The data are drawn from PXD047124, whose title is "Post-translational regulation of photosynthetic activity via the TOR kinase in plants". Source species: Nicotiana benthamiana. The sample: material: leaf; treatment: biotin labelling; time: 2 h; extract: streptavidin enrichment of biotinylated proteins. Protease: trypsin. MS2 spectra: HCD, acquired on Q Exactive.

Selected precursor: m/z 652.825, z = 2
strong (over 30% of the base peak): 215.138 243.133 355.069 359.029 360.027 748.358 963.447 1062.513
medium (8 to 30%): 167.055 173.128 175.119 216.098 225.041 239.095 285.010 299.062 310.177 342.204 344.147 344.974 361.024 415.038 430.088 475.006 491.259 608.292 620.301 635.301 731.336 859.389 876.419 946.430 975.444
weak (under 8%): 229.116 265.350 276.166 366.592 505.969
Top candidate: LEVSQQETNTR (0.99)
Mods: none; Formula: C52H89N17O22; Explained intensity: 58%; Observed mass: 1303.635 Da
Assigned peaks:
175.119	y1
276.166	y2
491.259	y4
620.301	y5
748.358	y6
876.419	y7
963.447	y8
1062.513	y9
243.133	b2
342.204	b3
731.336	y6-NH3
859.389	y7-NH3
946.430	y8-NH3
215.138	a2
216.098	int SQ
229.116	int EV